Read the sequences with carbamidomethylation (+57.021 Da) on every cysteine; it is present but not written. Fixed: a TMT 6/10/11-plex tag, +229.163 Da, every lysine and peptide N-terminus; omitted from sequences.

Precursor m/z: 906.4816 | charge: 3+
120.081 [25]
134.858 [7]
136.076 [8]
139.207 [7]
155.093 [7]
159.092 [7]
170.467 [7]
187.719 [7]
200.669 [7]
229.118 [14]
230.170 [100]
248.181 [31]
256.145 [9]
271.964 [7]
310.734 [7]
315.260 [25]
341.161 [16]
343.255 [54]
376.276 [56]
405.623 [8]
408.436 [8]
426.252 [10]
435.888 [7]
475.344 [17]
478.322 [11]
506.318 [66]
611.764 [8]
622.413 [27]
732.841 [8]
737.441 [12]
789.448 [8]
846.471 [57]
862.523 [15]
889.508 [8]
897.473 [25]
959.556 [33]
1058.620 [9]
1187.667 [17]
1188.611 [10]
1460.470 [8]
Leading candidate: LYPWGIVEVENPGHCDFVK (99%)
Elemental formula: C121[13C]8H191N27[15N]2O33S; Calculated mass: 2716.4089 Da; Error: +5.2 ppm; Backbone bonds with an ion: 13 of 18; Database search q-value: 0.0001; Protein match: Septin-4 (Septin4, P28661); Protein positions: 364-382; Neutral mass: 2716.423 Da; Order taken from the database: P3-W4, V9-N11, P12-H14
Ion assignments: immonium F 120.081 | immonium Y 136.076 | immonium W 159.092 | internal VE 229.118 | intact tag 230.170 | a1 315.260 | internal PWG 341.161 | b1 343.255 | y1 376.276 | y2 475.344 | a2 478.322 | b2 506.318 | y3 622.413 | y4 737.441 | b4 789.448 | b5 846.471 | y5 897.473 | b6 959.556 | b7 1058.620 | b8 1187.667 | y8 1188.611

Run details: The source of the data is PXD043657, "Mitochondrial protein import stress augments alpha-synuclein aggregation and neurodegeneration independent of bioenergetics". Material from Mus musculus was analysed. Conditions of this sample: material: spinal cord, Triton X-100 insoluble fraction; extract: 0.5% Triton X-100 insoluble fraction. For digestion, trypsin was used. MS/MS acquired on Orbitrap Fusion Lumos.